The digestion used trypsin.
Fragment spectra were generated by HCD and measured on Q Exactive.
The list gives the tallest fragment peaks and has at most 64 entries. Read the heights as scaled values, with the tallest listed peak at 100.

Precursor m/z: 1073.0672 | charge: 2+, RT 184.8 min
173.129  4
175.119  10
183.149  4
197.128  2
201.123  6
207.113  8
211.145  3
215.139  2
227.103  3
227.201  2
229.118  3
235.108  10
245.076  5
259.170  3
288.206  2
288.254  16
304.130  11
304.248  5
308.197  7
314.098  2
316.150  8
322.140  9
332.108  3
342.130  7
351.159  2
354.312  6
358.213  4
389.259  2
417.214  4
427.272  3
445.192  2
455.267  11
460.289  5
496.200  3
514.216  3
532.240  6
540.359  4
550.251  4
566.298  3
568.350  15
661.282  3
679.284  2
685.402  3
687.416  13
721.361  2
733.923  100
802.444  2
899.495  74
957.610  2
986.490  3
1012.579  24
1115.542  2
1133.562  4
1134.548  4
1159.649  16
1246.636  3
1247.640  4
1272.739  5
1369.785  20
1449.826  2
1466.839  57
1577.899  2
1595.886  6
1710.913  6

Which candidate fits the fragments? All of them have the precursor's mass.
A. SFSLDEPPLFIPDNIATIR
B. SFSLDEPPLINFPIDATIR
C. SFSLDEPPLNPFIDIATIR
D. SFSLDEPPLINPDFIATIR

A, which is SFSLDEPPLFIPDNIATIR.

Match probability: 0.99
Interpreted peaks:
- 733.923: y13(2+)
- 899.495: y8
- 1466.839: y13
- 1012.579: y9
- 1369.785: y12
- 1159.649: y10
- 568.350: internal-PPLFI
- 687.416: y6
- 304.130: b3-H2O
- 455.267: internal-PPLF
- 175.119: y1
- 235.108: b2
- 322.140: b3
- 316.150: internal-SLD
- 207.113: a2
- 308.197: internal-PPL
- 342.130: internal-DEP
- 532.240: b5-H2O
- 201.123: internal-SL
- 1710.913: y15
- 1595.886: y14
- 245.076: internal-DE
- 460.289: y4
- 1272.739: y11
- 173.129: internal-SL-CO
- 417.214: b4-H2O
- 183.149: internal-PL-CO
- 1133.562: b10
- 550.251: b5
- 1247.640: b11 M+1
- 358.213: internal-PLF
- 1246.636: b11
- 211.145: internal-PL
- 986.490: b9
- 661.282: b6-H2O
- 229.118: internal-LD
- 685.402: y12(2+)
- 227.103: internal-EP
- 288.206: y2
- 215.139: internal-TI
- 445.192: internal-SLDE
- 1115.542: b10-H2O
- 197.128: internal-TI-H2O
- 802.444: y7